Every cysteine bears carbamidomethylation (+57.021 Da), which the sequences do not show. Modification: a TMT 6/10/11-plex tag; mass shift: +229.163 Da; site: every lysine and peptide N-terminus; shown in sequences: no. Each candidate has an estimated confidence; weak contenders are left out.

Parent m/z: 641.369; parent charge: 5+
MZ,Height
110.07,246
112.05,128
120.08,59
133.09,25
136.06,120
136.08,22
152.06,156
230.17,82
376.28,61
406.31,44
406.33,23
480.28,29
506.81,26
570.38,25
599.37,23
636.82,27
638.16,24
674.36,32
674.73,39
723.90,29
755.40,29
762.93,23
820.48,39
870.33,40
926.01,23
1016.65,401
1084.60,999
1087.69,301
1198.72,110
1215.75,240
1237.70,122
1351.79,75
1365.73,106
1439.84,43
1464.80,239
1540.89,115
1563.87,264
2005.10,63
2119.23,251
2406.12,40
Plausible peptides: {"NILDRQDPPSVVVTSHQAPGEKK": "99%"}
Formula: C132[13C]12H239N36[15N]3O42
Monoisotopic mass: 3201.8078 Da
Intensity explained: 78%
Cleavages seen: 13 of 22
Protein: Zinc-alpha-2-glycoprotein (AZGP1, P25311)
Species: Homo sapiens
Fragment ions: 110.07 immonium H | 230.17 tag ion | 376.28 y1 | 480.28 internal PPSVV | 570.38 b3 | 599.37 y7-H2O++ | 674.36 b10-H2O++ | 674.73 y15+++ | 723.90 b11-H2O++ | 820.48 y11++ | 926.01 b15++ | 1016.65 y5 | 1084.60 b7 | 1087.69 y6 | 1198.72 y7-NH3 | 1215.75 y7 | 1365.73 b10 | 1439.84 y9 | 1464.80 b11 | 1540.89 y10 | 1563.87 b12 | 2119.23 y16

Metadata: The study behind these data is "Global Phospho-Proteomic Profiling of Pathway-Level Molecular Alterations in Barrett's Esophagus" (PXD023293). The material is from Homo sapiens. Digestion: trypsin. Instrument used: Q Exactive HF-X. Fragments with a clear isotope pattern were recalculated as singly charged ions.